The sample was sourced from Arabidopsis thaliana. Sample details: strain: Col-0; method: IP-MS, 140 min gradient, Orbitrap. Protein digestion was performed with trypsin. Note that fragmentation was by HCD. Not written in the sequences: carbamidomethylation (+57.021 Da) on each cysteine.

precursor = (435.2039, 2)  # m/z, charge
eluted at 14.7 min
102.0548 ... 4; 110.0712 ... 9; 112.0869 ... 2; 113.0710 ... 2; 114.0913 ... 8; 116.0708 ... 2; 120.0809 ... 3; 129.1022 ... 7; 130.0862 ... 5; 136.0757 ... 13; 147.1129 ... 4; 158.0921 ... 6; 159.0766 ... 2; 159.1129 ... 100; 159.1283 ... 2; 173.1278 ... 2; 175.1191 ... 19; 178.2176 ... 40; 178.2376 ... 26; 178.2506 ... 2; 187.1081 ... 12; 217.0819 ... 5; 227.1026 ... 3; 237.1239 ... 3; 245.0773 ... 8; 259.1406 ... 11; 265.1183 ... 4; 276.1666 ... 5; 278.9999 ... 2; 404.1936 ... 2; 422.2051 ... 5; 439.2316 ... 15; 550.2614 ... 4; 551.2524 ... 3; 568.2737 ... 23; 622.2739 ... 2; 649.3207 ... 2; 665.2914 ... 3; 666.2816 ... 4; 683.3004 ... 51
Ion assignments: 175.12 y1 +R, 276.17 y2 +T, 439.23 y3 +Y, 568.27 y4 +E, 683.30 y5 +D, 187.11 b2 +SV, 158.09 y1-NH3, 259.14 y2-NH3, 422.21 y3-NH3, 550.26 y4-H2O, 551.25 y4-NH3, 665.29 y5-H2O, 159.11 a2, 217.08 internal DE-CO, 237.12 internal YT-CO, 245.08 internal DE, 265.12 internal YT, 102.05 imm. E, 112.09 imm. R-NH3, 136.08 imm. Y
Ranked matches:
1) SVDEYTR, probability 99%
Modified residues: none
Formula: C36H56N10O15
Calculated monoisotopic mass: 868.3927 Da
Error: +0.7 ppm
Share of listed intensity explained: 70%
Backbone bonds with an ion: 5 of 6
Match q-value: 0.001
Measured neutral mass: 868.393 Da